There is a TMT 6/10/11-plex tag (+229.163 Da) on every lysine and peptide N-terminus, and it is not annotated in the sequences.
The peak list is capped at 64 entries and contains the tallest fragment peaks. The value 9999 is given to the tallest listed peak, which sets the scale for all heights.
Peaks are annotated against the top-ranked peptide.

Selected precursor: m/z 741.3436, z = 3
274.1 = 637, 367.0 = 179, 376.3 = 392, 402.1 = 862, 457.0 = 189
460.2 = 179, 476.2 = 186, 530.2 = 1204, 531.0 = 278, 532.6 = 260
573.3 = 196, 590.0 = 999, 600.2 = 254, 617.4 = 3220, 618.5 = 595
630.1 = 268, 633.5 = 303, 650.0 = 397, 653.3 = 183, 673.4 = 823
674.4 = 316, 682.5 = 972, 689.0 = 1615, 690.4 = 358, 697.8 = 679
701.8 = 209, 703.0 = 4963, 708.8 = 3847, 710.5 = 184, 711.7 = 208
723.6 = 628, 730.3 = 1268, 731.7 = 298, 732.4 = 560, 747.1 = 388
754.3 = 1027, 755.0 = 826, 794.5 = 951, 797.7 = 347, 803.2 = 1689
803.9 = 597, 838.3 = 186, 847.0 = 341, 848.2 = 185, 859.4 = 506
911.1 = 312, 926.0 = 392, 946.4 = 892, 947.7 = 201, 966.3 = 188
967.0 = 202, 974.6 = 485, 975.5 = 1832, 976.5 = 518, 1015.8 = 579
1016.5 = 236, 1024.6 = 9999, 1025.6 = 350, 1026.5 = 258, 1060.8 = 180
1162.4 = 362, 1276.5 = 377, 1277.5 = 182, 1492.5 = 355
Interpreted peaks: y2 +VR (274.1), y3 +Q (402.1), y4 +Q (530.2), y5 +S (617.4), y6 +I (730.3), y7 +E (859.4), y12 2+ (703.0), b8 (1162.4), b10 2+ +NS (682.5), b11 +E (1492.5), b12 2+ +I (803.2), b13 2+ +S (847.0), b14 2+ +Q (911.1), b16 2+ +QV (1024.6), y5-NH3 (600.2), b8-H3PO4 2+ (532.6), b9-H3PO4 2+ (590.0), b10-H3PO4 2+ (633.5), b10-H2O 2+ (673.4), b11-H3PO4 2+ (697.8), b12-H3PO4 2+ (754.3), b13-H3PO4 2+ (797.7), b15-H3PO4 2+ (926.0), y14-H3PO4 2+ or b12-H2O 2+ (794.5), y8 or b6 (946.4), p-H3PO4 3+ (708.8), y5 13C (618.5)
Putative peptide: SGYIS[Phospho]ESENSEISQQVR
Confidence in the match: toss-up
Competing matches: SGYISES[Phospho]ENSEISQQVR (toss-up)
Positional isomers that this scan does not fully resolve.
Protein match: ATPase family AAA domain-containing protein 5 (ATAD5, Q96QE3)
Position in protein: 302-318

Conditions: Sample source (organism): Homo sapiens. Sample details: material: nuclear lysate; extract: streptavidin enrichment of biotin-tagged chromatin proteins. Protease: trypsin. Acquired on LTQ Orbitrap with CID. MS2 resolution: low (0.5 m/z tolerance).